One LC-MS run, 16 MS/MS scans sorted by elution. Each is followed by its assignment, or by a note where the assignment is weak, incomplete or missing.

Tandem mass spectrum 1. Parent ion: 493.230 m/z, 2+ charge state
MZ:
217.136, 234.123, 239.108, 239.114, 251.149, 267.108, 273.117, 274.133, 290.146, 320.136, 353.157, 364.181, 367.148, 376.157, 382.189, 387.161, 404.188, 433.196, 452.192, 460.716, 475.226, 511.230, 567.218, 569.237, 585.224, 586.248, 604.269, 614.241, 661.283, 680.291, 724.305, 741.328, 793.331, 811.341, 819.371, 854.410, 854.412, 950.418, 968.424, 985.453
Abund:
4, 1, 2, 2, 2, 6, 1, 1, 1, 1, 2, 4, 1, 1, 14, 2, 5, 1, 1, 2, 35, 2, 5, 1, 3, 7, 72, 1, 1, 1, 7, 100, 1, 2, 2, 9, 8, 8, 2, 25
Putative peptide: MLHEANDR
Probability correct: 0.99
Elemental formula: C39H64N14O14S | Backbone bonds with an ion: 7 of 7 | Taxon: Caulobacter vibrioides | Order taken from the database: none
Fragment ions: a2 at 217.136, HE-CO internal at 239.114, LH internal at 251.149, HE internal at 267.108, y2-NH3 at 273.117, y2 at 290.146, b3-H2O at 364.181, b3 at 382.189, y3-NH3 at 387.161, y3 at 404.188, HEAN internal at 452.192, y4 at 475.226, b4 at 511.230, y5 at 604.269, y6-NH3 at 724.305, y6 at 741.328, b7-H2O at 793.331, b7 at 811.341, y7 at 854.412, precursor at 985.453

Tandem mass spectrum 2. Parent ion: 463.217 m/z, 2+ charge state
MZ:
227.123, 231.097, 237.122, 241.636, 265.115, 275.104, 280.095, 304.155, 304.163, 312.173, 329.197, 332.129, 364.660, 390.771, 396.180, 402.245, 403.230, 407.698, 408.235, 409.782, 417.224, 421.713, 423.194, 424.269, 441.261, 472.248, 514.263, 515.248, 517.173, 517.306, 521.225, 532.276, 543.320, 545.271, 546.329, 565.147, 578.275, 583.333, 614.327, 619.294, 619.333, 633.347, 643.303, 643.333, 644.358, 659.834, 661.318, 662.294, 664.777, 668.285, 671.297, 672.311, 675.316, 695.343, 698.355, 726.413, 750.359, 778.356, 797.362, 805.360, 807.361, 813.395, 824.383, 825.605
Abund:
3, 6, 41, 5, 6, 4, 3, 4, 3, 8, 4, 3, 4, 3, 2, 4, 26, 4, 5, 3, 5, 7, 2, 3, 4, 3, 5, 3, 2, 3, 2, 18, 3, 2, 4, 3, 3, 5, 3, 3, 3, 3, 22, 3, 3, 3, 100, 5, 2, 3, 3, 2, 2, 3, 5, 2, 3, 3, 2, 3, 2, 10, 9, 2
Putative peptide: TYEEVER
Probability correct: 0.99
Elemental formula: C39H60N10O16 | Backbone bonds with an ion: 5 of 6 | Taxon: Caulobacter vibrioides | Order taken from the database: E6-R7
Fragment ions: a2 at 237.122, b2 at 265.115, y2 at 304.163, y3 at 403.230, y4-H2O at 514.263, y4-NH3 at 515.248, YEEV internal at 521.225, y4 at 532.276, y5-H2O at 643.303, y5 at 661.318, y6-NH3 at 807.361, y6 at 824.383

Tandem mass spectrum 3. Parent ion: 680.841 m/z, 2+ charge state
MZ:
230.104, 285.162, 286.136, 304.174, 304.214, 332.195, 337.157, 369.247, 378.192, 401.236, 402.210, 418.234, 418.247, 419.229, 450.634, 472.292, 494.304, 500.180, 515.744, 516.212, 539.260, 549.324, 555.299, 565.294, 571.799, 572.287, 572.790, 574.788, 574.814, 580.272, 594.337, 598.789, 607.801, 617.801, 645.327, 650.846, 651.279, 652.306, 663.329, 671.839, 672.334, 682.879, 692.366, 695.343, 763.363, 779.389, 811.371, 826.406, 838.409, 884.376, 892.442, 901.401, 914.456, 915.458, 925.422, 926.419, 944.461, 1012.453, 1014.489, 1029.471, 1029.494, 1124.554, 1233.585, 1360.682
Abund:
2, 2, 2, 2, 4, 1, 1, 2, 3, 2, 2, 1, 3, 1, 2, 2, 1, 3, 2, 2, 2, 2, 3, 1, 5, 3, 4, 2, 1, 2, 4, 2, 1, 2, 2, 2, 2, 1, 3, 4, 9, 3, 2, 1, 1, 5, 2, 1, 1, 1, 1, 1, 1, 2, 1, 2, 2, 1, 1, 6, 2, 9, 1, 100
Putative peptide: AFISYSHHDRK
Probability correct: 0.99
Elemental formula: C61H89N19O17 | Backbone bonds with an ion: 9 of 10 | Taxon: Caulobacter vibrioides | Order taken from the database: D9-R10
Fragment ions: b3 at 332.195, y3 at 418.247, b4 at 419.229, y4 at 555.299, y9 2+ at 571.799, b10-H2O 2+ at 598.789, b10 2+ at 607.801, y10 2+ at 645.327, precursor-H2O 2+ at 671.839, precursor-NH3 2+ at 672.334, y5 at 692.366, y6 at 779.389, b8-H2O at 925.422, y8-NH3 at 1012.453, y8 at 1029.494, y9-H2O at 1124.554, precursor at 1360.682

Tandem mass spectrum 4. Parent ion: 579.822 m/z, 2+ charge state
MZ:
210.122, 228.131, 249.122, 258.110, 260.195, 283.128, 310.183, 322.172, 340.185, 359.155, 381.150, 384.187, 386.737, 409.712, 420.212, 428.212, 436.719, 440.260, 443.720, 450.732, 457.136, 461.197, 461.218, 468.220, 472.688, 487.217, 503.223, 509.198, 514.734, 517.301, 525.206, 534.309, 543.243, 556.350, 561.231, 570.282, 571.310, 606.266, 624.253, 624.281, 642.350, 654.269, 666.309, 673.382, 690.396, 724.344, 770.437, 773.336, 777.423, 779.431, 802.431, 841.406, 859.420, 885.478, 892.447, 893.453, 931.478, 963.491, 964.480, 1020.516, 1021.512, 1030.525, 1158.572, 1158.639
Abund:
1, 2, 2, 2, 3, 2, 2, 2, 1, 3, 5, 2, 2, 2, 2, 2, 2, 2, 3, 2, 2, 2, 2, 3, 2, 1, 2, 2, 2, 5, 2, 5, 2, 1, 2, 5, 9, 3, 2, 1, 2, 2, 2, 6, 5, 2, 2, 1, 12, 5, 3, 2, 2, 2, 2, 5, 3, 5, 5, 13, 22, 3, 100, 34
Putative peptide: KVEEGVQELK
Probability correct: 0.90
Elemental formula: C50H87N13O18 | Backbone bonds with an ion: 6 of 9 | Taxon: Caulobacter vibrioides | Order taken from the database: G5-V6, Q7-E8, L9-K10
Fragment ions: y2 at 260.195, b3-NH3 at 340.185, y4 at 517.301, precursor-NH3 2+ at 571.310, b6 at 642.350, y6 at 673.382, y7 at 802.431, y8 at 931.478, y9 at 1030.525, precursor at 1158.639
Likely also present: HGADSGVVYPR [z=2] - b4 at 381.150, b6 at 525.206, y6 at 690.396, y7 at 777.423, y8 at 892.447, y9 at 963.491, y10 at 1020.516

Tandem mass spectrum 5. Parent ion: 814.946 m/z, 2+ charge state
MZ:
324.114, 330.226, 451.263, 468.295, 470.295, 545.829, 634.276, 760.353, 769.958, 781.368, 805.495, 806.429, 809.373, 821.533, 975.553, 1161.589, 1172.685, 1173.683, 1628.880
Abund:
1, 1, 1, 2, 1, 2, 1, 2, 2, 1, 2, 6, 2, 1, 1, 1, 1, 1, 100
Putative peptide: AC[+57.0215]AHVVGNPVRPPVR
Probability correct: 0.60
Fragment ions: y4-NH3 at 451.263, y4 at 468.295, y10 2+ at 545.829, precursor-NH3 2+ at 806.429, b8 at 809.373, b11 at 1161.589, y11-NH3 at 1172.685, y11-NH3 M+1 at 1173.683, precursor at 1628.880

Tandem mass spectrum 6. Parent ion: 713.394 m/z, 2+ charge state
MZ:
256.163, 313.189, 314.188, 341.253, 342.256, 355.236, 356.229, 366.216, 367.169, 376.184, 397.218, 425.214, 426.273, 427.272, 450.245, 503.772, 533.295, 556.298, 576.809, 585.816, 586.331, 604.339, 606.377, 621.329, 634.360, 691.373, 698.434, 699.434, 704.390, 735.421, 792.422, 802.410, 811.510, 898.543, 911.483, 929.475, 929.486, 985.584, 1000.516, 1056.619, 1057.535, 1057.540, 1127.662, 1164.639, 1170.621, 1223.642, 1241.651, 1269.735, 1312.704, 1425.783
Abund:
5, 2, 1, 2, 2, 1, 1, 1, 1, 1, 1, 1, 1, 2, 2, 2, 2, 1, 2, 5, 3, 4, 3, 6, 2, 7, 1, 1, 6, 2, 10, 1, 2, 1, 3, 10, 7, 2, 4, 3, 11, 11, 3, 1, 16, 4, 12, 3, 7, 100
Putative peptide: LAAIGAHTSAGTLSR
Probability correct: 0.99
Elemental formula: C60H104N20O20 | Backbone bonds with an ion: 11 of 14 | Taxon: Caulobacter vibrioides | Order taken from the database: G11-L13, S14-R15
Fragment ions: b3 at 256.163, AAIG internal at 313.189, GAHT internal at 367.169, b5 at 426.273, y5 at 533.295, y12-H2O 2+ at 576.809, y12 2+ at 585.816, y6-H2O at 586.331, y6 at 604.339, y13 2+ at 621.329, b7 at 634.360, y7 at 691.373, precursor-H2O 2+ at 704.390, b8 at 735.421, y8 at 792.422, y9-H2O at 911.483, y9 at 929.475, y10 at 1000.516, y11 at 1057.540, b13 at 1164.639, y12 at 1170.621, y13-H2O at 1223.642, y13 at 1241.651, y14 at 1312.704, precursor at 1425.783

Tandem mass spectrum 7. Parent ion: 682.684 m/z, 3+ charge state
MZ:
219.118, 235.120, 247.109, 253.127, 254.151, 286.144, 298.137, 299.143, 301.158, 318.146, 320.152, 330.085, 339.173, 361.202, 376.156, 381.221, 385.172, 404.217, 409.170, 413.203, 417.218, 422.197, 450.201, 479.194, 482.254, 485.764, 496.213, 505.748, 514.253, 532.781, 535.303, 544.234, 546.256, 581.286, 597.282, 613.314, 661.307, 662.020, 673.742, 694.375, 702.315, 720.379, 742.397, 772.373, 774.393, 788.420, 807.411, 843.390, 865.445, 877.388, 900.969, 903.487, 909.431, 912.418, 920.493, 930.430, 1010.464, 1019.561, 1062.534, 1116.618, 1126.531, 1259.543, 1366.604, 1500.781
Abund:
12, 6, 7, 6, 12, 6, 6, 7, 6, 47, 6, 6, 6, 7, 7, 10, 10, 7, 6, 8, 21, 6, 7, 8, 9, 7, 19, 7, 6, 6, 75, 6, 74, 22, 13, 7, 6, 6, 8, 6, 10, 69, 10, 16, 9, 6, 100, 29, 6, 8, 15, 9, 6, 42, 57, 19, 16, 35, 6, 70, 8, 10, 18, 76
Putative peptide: M[+15.9949]VAVEPEASPVLSGGAPGPHK
Probability correct: 0.99
Elemental formula: C89H144N24O29S | Backbone bonds with an ion: 12 of 20 | Taxon: Caulobacter vibrioides | Order taken from the database: M1-V2, P6-A8, G14-A16, P17-G18, P19-K21
Fragment ions: a2 at 219.118, PH internal at 235.120, b2 at 247.109, b3-CH4SO at 254.151, b3 at 318.146, y3 at 381.221, PEAS internal at 385.172, y9 2+ at 404.217, b4 at 417.218, y5 at 535.303, b5 at 546.256, y8 at 720.379, y9 at 807.411, b8 at 843.390, b9-H2O at 912.418, y10 at 920.493, b9 at 930.430, y11 at 1019.561, y12 at 1116.618, b11 at 1126.531, y16 at 1500.781

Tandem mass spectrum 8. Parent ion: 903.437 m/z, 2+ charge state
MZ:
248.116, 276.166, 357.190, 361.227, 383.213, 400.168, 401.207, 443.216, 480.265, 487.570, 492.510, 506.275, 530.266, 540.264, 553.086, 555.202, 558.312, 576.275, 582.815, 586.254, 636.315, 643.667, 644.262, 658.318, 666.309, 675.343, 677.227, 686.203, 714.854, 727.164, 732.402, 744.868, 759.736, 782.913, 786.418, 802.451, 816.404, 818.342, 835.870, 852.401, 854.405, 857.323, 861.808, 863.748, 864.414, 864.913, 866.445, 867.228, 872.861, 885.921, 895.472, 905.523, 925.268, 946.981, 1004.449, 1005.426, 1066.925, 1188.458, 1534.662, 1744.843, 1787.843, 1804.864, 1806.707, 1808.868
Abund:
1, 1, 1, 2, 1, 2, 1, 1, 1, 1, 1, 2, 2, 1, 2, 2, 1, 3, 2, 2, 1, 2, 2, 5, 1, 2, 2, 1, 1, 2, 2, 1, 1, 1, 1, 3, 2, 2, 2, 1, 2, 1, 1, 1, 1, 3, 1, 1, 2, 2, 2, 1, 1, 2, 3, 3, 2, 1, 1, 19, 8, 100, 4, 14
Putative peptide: FKNADLIWC[+57.0215]QEEPR
Probability correct: 0.90
Elemental formula: C80H120N22O24S | Backbone bonds with an ion: 7 of 13 | Taxon: Caulobacter vibrioides | Order taken from the database: F1-K2, N3-D5, E12-R14
Fragment ions: b2 at 276.166, y3 at 401.207, y4 at 530.266, b5 at 576.275, y5 at 658.318, b7 at 802.451, y6 at 818.342

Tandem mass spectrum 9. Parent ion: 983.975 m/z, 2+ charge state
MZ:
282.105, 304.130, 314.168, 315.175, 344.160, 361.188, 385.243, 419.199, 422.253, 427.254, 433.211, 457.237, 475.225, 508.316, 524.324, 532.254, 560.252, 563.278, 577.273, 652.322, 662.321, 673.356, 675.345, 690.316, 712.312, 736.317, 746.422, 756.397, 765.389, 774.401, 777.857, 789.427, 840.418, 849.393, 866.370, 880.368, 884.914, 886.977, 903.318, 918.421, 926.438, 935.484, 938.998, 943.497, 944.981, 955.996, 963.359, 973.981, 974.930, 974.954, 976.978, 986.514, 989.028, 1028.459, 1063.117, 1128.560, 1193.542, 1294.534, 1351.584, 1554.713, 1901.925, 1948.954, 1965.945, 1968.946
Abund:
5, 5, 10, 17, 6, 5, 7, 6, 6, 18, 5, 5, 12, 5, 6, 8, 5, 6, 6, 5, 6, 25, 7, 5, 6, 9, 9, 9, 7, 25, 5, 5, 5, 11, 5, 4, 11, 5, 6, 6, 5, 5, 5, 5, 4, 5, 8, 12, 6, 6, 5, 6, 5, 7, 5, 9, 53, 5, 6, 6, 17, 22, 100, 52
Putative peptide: VVDVLM[+15.9949]TPAGETTFEGER
Probability correct: 0.90
Elemental formula: C84H135N21O31S | Backbone bonds with an ion: 7 of 17 | Taxon: Caulobacter vibrioides | Order taken from the database: L5-M6, P8-E11, T12-E15, G16-R18
Fragment ions: b3 at 314.168, y3-NH3 at 344.160, y3 at 361.188, VDVL internal at 427.254, DVLM[+15.9949] internal at 475.225, b5-H2O at 508.316, b6 at 673.356, y13-H2O 2+ at 712.312, b7-H2O at 756.397, b7 at 774.401, y14 2+ at 777.857, y16 2+ at 884.914, precursor-H2O 2+ at 974.954, b11 at 1128.560, y11 at 1193.542, y14 at 1554.713

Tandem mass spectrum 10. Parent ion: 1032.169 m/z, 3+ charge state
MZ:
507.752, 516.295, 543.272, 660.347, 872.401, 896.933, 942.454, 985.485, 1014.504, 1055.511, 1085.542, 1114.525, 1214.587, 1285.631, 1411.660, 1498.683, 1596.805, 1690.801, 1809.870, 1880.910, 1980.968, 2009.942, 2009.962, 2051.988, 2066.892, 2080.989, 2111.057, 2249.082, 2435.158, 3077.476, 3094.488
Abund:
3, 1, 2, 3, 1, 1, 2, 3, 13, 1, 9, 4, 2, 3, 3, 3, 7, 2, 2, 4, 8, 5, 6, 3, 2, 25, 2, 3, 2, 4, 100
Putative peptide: GERDPM[+15.9949]AVIEPEASPLTAEAPAGEGSPMLR
Probability correct: 0.90
Elemental formula: C130H212N36O47S2 | Backbone bonds with an ion: 13 of 29 | Taxon: Caulobacter vibrioides | Order taken from the database: G1-V8, E12-A13, P15-T17, P21-A22, G23-E24, G25-S26, P27-R30
Fragment ions: y10 2+ at 507.752, y4 at 516.295, y11 2+ at 543.272, y6 at 660.347, b8 at 872.401, b17-NH3 2+ at 896.933, y19 2+ at 942.454, b9 at 985.485, y10 at 1014.504, y21 2+ at 1055.511, y11 at 1085.542, b10 at 1114.525, y12 at 1214.587, y13 at 1285.631, b13 at 1411.660, b14 at 1498.683, y16 at 1596.805, b16-H2O at 1690.801, b17 at 1809.870, b18 at 1880.910, y20 at 1980.968, b19 at 2009.942, b20 at 2080.989, b22 at 2249.082, b24 at 2435.158, precursor at 3094.488

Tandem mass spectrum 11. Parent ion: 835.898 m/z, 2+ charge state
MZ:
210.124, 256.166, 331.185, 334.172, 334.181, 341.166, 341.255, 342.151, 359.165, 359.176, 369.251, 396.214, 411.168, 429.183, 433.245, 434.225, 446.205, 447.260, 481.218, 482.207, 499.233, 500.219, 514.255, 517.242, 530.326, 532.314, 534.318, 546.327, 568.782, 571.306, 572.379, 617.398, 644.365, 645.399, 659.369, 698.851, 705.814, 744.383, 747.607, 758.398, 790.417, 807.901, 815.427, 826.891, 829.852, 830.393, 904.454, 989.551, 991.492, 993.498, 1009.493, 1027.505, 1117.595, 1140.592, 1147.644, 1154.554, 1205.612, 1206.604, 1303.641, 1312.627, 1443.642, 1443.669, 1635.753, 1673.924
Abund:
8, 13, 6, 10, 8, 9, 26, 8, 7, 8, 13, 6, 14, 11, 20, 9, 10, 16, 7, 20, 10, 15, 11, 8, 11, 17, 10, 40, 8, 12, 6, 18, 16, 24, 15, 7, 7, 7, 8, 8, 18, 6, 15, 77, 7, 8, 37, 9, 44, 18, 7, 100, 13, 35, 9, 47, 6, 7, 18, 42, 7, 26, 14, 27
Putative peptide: QVMSAYSNMEELIR
Probability correct: 0.99
Elemental formula: C70H115N19O24S2 | Backbone bonds with an ion: 9 of 13 | Taxon: Caulobacter vibrioides | Order taken from the database: Q1-V2, E11-R14
Fragment ions: b2-H2O at 210.124, a3 at 331.185, b3-H2O at 341.166, b3-NH3 at 342.151, b3 at 359.176, b4-NH3 at 429.183, b4 at 446.205, b5-H2O at 499.233, b5-NH3 at 500.219, b5 at 517.242, y4 at 530.326, y9-H2O 2+ at 568.782, y5 at 659.369, y6 at 790.417, precursor-H2O 2+ at 826.891, y7 at 904.454, y8 at 991.492, y9 at 1154.554, y11 at 1312.627, y12 at 1443.669

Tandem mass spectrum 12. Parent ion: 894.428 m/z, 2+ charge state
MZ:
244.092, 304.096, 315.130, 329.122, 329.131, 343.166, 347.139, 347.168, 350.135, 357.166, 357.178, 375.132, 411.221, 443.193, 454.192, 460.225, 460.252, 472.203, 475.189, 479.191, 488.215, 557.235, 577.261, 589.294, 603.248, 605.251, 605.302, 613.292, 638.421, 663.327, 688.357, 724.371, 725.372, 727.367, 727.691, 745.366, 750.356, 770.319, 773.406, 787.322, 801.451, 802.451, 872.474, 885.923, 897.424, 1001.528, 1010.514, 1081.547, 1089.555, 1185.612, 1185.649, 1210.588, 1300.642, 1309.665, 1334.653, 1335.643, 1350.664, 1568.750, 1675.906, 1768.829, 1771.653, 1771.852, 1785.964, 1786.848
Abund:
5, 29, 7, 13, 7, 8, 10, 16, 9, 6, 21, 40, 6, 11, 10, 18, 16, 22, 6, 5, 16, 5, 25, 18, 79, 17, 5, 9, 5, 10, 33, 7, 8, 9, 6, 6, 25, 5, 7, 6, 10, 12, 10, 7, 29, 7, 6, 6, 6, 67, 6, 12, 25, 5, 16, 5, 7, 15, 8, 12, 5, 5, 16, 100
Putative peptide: MDGALDPSEAIVEIGDR
Probability correct: 0.99
Elemental formula: C74H122N20O29S | Backbone bonds with an ion: 11 of 16 | Taxon: Caulobacter vibrioides | Order taken from the database: M1-G3, P7-S8, G15-R17
Fragment ions: DGA internal at 244.092, b3 at 304.096, a4 at 347.139, y3 at 347.168, DGAL internal at 357.178, b4 at 375.132, a5 at 460.225, y4 at 460.252, b5 at 488.215, y5 at 589.294, b6 at 603.248, y6 at 688.357, b8 at 787.322, y7 at 801.451, y8 at 872.474, precursor-NH3 2+ at 885.923, y9 at 1001.528, y11 at 1185.612, y12 at 1300.642

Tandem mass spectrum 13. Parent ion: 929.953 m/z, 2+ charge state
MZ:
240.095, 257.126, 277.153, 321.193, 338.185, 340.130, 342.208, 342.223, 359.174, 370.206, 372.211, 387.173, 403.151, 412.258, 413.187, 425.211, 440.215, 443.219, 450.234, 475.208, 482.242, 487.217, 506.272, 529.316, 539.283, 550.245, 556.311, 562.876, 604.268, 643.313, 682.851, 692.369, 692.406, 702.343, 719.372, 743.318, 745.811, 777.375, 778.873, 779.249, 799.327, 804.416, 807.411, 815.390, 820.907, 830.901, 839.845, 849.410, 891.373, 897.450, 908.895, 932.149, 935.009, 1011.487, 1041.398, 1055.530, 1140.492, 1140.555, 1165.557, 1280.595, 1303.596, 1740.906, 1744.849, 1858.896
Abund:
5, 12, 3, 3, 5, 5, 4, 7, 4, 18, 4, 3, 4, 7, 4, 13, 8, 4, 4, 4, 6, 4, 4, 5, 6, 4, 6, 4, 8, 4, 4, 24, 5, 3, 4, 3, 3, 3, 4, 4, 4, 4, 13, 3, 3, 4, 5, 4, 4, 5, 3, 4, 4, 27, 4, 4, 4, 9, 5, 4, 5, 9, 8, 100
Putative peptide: AQGISVYEGFDPLGSYR
Probability correct: 0.99
Elemental formula: C84H123N21O27 | Backbone bonds with an ion: 10 of 16 | Taxon: Caulobacter vibrioides | Order taken from the database: A1-G3, S5-V6, G9-F10, P12-L13, Y16-R17
Fragment ions: b3-NH3 at 240.095, b3 at 257.126, y2 at 338.185, b4 at 370.206, y3 at 425.211, b5-NH3 at 440.215, y4 at 482.242, b6-NH3 at 539.283, b6 at 556.311, y6 at 692.369, b7-NH3 at 702.343, b7 at 719.372, y7 at 807.411, y9 at 1011.487, y11 at 1303.596, precursor at 1858.896

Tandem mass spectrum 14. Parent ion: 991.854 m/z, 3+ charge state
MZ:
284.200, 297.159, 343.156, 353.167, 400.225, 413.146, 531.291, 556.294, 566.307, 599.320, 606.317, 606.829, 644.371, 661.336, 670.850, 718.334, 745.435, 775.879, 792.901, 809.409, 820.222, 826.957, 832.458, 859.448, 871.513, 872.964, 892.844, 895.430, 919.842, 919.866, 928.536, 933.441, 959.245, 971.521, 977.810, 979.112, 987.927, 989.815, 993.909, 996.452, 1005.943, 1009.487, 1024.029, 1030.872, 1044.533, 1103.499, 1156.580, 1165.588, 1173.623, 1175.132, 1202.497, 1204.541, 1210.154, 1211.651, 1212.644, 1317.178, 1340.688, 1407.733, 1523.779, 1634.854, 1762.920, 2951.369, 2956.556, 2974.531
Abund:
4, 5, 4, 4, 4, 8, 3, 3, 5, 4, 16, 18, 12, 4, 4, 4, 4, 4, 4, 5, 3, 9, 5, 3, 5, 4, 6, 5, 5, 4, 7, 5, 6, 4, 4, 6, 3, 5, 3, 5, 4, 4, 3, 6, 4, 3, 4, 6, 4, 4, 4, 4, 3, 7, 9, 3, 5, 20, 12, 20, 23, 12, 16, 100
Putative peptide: AGEEGLAPHFITIANIQPADGGAVIAAGNAK
Probability correct: 0.90
Elemental formula: C131H209N37O42 | Backbone bonds with an ion: 9 of 30 | Taxon: Caulobacter vibrioides | Order taken from the database: A1-A7, P8-F10, I11-A14, N15-I16, P18-D20, G22-V24, A26-K31
Fragment ions: AVI internal at 284.200, QPA internal at 297.159, y6 at 531.291, y14 2+ at 606.317, y7 at 644.371, y15-H2O 2+ at 661.336, b16-NH3 2+ at 809.409, y10 at 871.513, b17-H2O 2+ at 872.964, y11 at 928.536, b10 at 1009.487, b24-H2O 2+ at 1156.580, b24 2+ at 1165.588, y24 2+ at 1173.623, y14 at 1211.651, y14 M+1 at 1212.644, b14 at 1407.733, b16 at 1634.854, b17 at 1762.920

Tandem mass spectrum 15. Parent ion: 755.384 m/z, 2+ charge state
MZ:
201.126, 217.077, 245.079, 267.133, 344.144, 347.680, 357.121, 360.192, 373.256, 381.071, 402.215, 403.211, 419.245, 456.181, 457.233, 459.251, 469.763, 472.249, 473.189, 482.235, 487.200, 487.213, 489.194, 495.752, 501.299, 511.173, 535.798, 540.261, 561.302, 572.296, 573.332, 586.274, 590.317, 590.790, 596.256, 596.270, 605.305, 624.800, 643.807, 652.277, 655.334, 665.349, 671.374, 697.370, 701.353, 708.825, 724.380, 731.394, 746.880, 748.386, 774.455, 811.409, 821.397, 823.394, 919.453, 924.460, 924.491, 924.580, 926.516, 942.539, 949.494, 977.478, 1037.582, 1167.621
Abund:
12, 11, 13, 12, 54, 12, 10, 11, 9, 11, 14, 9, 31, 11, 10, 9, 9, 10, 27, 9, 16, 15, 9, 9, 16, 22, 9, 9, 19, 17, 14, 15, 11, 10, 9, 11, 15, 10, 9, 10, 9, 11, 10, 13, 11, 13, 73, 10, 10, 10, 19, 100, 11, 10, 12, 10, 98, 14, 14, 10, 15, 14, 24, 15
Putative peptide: VEDELLSGTFPFR
Probability correct: 0.99
Elemental formula: C69H104N16O22 | Backbone bonds with an ion: 6 of 12 | Taxon: Caulobacter vibrioides | Order taken from the database: V1-D3, G8-F10, P11-R13
Fragment ions: a2 at 201.126, ED internal at 245.079, b3 at 344.144, y3-NH3 at 402.215, y3 at 419.245, b4 at 473.189, b5 at 586.274, y6 at 724.380, precursor-NH3 2+ at 746.880, y7 at 811.409, y8 at 924.491, y9 at 1037.582

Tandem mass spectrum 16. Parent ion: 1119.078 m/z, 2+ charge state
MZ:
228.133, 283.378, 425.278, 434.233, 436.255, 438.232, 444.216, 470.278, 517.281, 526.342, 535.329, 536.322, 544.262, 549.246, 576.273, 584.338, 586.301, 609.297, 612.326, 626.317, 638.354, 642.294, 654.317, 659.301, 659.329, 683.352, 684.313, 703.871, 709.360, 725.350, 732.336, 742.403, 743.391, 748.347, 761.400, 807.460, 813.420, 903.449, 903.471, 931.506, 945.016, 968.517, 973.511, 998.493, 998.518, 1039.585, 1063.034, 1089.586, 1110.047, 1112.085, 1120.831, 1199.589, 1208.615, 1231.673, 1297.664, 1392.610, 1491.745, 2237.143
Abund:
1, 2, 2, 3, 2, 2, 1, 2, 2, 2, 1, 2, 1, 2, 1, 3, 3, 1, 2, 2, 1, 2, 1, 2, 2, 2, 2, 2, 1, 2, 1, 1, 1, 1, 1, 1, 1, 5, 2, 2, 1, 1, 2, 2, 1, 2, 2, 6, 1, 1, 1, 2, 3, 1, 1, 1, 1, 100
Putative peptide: LGVGMQGVAQGEAAYQAAVAFAK
Probability correct: 0.90
Elemental formula: C99H157N27O30S | Backbone bonds with an ion: 7 of 22 | Taxon: Caulobacter vibrioides | Order taken from the database: L1-Q6, G7-V8, Q10-G11, E12-A14, Y15-A18, A20-K23
Fragment ions: y4 at 436.255, y5 at 535.329, b6 at 586.301, b8 at 742.403, b9 at 813.420, y9 at 968.517, b11 at 998.518, precursor-H2O 2+ at 1110.047, precursor at 2237.143

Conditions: The sample was taken from Caulobacter vibrioides NA1000. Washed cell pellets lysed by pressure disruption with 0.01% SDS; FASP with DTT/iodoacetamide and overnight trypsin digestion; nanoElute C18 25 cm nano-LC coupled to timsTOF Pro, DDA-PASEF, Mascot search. Experimental condition: strain: NA1000; material: whole cells. The peptides come from proteins digested with trypsin. The experiment used timsTOF Pro as its mass spectrometer.